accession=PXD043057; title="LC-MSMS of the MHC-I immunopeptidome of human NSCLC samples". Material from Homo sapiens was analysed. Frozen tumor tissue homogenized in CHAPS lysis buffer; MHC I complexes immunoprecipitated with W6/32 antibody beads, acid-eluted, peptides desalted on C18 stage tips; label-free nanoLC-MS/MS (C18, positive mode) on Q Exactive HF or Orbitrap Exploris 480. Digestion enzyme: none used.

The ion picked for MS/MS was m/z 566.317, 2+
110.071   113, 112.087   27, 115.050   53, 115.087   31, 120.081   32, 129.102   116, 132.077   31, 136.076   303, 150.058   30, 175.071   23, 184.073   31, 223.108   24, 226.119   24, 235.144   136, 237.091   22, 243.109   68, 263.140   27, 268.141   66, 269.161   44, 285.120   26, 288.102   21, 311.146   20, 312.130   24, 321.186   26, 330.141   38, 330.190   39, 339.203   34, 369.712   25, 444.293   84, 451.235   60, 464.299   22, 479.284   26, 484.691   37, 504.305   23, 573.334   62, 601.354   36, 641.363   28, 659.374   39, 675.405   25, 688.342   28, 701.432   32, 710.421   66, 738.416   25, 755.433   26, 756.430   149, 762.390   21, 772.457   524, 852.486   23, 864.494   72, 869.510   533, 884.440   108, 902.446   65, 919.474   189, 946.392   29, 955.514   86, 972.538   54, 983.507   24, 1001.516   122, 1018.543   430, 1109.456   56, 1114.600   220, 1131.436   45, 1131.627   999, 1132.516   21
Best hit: [Gln->pyro-Glu]-QRYKEGRVI
Match confidence: probable
Chemical formula: C50H82N16O14
Matched intensity: 32%
Backbone bonds with an ion: 5 of 8
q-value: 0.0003
Measured neutral mass: 1130.619 Da
Stretches of unproven order: Q1-R2, G6-R7, V8-I9
Matched peaks:
110.071   113 unknown, 112.087   27 immonium R-NH3, 115.050   53 unknown, 115.087   31 unknown, 120.081   32 unknown, 129.102   116 unknown, 132.077   31 unknown, 136.076   303 immonium Y, 150.058   30 unknown, 175.071   23 unknown, 184.073   31 unknown, 223.108   24 unknown, 226.119   24 unknown, 235.144   136 unknown, 237.091   22 unknown, 243.109   68 unknown, 263.140   27 unknown, 268.141   66 b2, 269.161   44 unknown, 285.120   26 unknown, 288.102   21 unknown, 311.146   20 unknown, 312.130   24 unknown, 321.186   26 unknown, 330.141   38 unknown, 330.190   39 unknown, 339.203   34 unknown, 369.712   25 unknown, 444.293   84 y4, 451.235   60 b7 2+, 464.299   22 unknown, 479.284   26 unknown, 484.691   37 unknown, 504.305   23 unknown, 573.334   62 y5, 601.354   36 unknown, 641.363   28 unknown, 659.374   39 unknown, 675.405   25 unknown, 688.342   28 b5, 701.432   32 y6, 710.421   66 unknown, 738.416   25 unknown, 755.433   26 unknown, 756.430   149 unknown, 762.390   21 unknown, 772.457   524 unknown, 852.486   23 unknown, 864.494   72 y7, 869.510   533 unknown, 884.440   108 b7-NH3, 902.446   65 unknown, 919.474   189 unknown, 946.392   29 unknown, 955.514   86 unknown, 972.538   54 unknown, 983.507   24 b8-NH3, 1001.516   122 unknown, 1018.543   430 unknown, 1109.456   56 unknown, 1114.600   220 unknown, 1131.436   45 unknown, 1131.627   999 p, 1132.516   21 unknown